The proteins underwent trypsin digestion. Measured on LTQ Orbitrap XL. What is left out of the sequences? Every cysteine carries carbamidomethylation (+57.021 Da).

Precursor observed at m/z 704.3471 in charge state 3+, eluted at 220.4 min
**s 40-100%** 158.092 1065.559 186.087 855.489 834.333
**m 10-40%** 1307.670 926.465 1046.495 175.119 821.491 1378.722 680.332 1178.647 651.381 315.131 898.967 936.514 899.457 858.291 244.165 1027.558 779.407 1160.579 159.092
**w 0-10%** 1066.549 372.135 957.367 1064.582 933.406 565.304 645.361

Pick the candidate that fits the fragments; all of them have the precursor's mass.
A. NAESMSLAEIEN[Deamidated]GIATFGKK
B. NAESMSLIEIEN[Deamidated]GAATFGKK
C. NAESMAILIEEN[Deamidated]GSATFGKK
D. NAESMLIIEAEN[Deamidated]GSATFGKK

A = NAESMSLAEIEN[Deamidated]GIATFGKK. Matched b and y ions stand at 12 for A, 5 for B, 4 for C and 4 for D.

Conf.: fairly confident
Assignments:
158.09 → a2
1065.56 → y10
186.09 → b2
1307.67 → y12
1046.50 → b10
821.49 → y8
1378.72 → y13
1178.65 → y11
651.38 → y6
315.13 → b3
898.97 → y17^2
936.51 → y9
933.41 → b9